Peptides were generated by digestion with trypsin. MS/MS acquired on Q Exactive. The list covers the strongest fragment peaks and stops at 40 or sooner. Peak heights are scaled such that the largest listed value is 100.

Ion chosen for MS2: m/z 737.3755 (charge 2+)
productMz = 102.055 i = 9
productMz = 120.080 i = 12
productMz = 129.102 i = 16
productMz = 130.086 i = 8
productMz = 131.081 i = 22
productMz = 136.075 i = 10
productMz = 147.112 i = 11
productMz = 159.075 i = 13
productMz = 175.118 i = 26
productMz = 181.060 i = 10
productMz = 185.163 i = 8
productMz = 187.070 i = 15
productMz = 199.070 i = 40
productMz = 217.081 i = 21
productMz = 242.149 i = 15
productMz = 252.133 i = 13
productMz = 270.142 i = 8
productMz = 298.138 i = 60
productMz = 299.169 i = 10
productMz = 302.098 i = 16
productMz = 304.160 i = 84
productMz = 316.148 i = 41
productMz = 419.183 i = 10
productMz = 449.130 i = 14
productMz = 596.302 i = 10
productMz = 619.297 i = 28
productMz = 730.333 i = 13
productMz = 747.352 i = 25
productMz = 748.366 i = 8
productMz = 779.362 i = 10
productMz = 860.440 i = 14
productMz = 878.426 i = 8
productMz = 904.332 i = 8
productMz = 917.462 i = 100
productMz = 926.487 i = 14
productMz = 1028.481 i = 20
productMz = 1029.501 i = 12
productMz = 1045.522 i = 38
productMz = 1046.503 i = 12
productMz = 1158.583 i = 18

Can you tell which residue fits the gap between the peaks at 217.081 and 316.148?
The gap amounts to 99.067; the matching residue is valine (V) at residue mass 99.068.

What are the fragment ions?
y1 (175.118) | y2 (304.160) | y3 (419.183) | y5 (619.297) | y6 (747.352) | y7 (860.440) | y8 (917.462) | y9 (1045.522) | b2 (217.081) | b3 (316.148) | y6-NH3 (730.333) | y9-NH3 (1028.481) | b2-H2O (199.070) | b3-H2O (298.138) | b6-H2O (596.302) | a1 (102.055) | internal-LQ (242.149) | internal-LQG (299.169)

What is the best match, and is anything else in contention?
ESVLQGIQSLDER
Match confidence: almost certain

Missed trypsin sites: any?
No missed cleavages.

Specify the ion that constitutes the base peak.
m/z 917.462 is due to y8, that is, the last 8 residues (GIQSLDER), charge 1+.